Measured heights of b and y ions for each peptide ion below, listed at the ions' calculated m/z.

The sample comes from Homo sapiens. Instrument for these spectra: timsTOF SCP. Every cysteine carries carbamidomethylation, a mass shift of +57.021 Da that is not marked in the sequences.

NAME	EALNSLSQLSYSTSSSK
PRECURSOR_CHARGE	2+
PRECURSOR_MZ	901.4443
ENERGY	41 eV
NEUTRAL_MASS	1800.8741
m/z (Th),norm. int.,Ion
314.17,2983,b3
321.18,4124,y3
408.21,10000,y4
428.21,9736,b4
509.26,9121,y5
515.25,9648,b5
596.29,8770,y6
628.33,8071,b6
715.36,7017,b7
759.35,7544,y7
843.42,5527,b8
846.38,9121,y8
956.50,3508,b9
959.47,4912,y9
1043.54,5000,b10
1087.53,7632,y10
1174.56,7017,y11

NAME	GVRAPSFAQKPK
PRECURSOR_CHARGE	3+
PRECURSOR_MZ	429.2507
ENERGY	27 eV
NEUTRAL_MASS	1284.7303
m/z (Th),norm. int.,Ion
244.17,9712,y2
284.66,7070,b6 2+
313.20,9355,b3
372.26,7642,y3
384.24,10000,b4
500.32,3713,y4
568.32,8857,b6
570.32,4570,b11 2+
571.36,9072,y5
715.39,1643,b7
718.42,3501,y6
786.43,4570,b8
805.46,4785,y7

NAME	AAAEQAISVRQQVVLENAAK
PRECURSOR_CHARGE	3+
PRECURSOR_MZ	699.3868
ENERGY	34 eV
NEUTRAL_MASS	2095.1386
m/z (Th),norm. int.,Ion
214.12,3970,b3
343.16,3152,b4
471.22,4202,b5
486.28,6226,y9 2+
532.27,2686,y5
542.26,2568,b6
563.30,3657,b11 2+
627.33,5679,b12 2+
628.36,2803,y11 2+
645.36,4241,y6
655.34,2686,b7
677.89,5757,y12 2+
721.41,10000,y13 2+
744.43,4592,y7
777.95,4902,y14 2+
813.47,5137,y15 2+
877.50,4746,y16 2+
942.02,2024,y17 2+
971.55,3618,y9
977.54,2957,y18 2+

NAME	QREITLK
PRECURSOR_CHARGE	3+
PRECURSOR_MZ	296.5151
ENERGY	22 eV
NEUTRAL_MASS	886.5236
m/z (Th),norm. int.,Ion
260.20,5229,y2
285.17,3296,b2
361.24,5908,y3
414.21,10000,b3
474.33,3523,y4
527.29,2159,b4
741.43,511,b6

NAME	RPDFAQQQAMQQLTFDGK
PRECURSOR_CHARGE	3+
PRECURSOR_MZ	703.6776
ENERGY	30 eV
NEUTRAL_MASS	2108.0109
m/z (Th),norm. int.,Ion
319.16,5000,y3
404.71,5962,y7 2+
422.21,7949,b7 2+
466.23,8589,y4
486.24,8398,b8 2+
516.26,4871,b4
521.76,10000,b9 2+
534.26,9038,y9 2+
567.28,6729,y5
587.28,5576,b10 2+
587.29,3975,b5
680.36,9165,y6
715.34,3398,b12 2+
715.35,8784,b6
771.88,6284,b13 2+
808.42,2372,y7
822.40,3845,b14 2+
843.41,9297,b7
936.48,7437,y8
971.47,5000,b8
1042.51,6216,b9
1067.52,3911,y9
1138.56,3142,y10
1173.55,5386,b10
1266.61,4102,y11

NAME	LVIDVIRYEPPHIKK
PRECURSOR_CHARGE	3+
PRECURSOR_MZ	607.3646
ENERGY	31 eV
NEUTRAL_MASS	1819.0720
m/z (Th),norm. int.,Ion
326.24,8901,b3
360.23,6699,y6 2+
388.29,6328,y3
551.32,6606,b9 2+
584.34,8164,y9 2+
622.40,3210,y5
640.88,8442,y10 2+
690.41,10000,y11 2+
747.92,3486,y12 2+
804.47,9541,y13 2+
854.00,8623,y14 2+

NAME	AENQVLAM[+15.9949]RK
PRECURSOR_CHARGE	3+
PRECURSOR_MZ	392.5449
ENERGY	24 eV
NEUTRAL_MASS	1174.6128
m/z (Th),norm. int.,Ion
261.15,4634,y4 2+
303.21,3745,y2
315.13,2817,b3
317.69,4285,y5 2+
367.22,2781,y6 2+
431.25,4556,y7 2+
443.19,6450,b4
450.25,3899,y3
488.27,4480,y8 2+
521.29,4248,y4
542.26,3206,b5
552.80,3745,y9 2+
634.37,10000,y5
655.34,1621,b6
733.44,5908,y6
861.50,2625,y7